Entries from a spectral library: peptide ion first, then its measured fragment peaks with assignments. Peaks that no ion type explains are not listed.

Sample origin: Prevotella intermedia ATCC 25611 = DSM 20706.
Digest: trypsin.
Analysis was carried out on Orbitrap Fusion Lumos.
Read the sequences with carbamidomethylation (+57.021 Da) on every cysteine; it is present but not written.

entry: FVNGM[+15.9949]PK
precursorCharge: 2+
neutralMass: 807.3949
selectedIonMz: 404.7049
peakList:
  72.080: 10  # imm V
  84.080: 5  # imm K-NH3
  120.081: 100  # imm F
  129.102: 7  # y1-H2O+
  130.087: 3  # y1-NH3+
  147.113: 6  # y1+
  219.149: 46  # a2+
  226.155: 5  # y2-H2O+
  244.166: 30  # y2+
  247.144: 3  # b2+
  271.140: 2  # int. VNG
  319.107: 7  # int. NGM[+15.9949]
  327.203: 2  # y3-CH4SO+
  384.224: 2  # y4-CH4SO+
  448.224: 5  # y4+
  498.267: 28  # y5-CH4SO+
  545.242: 3  # y5-NH3+
  562.266: 27  # y5+
  597.335: 9  # y6-CH4SO+
  661.336: 6  # y6+
Est. probability: 0.99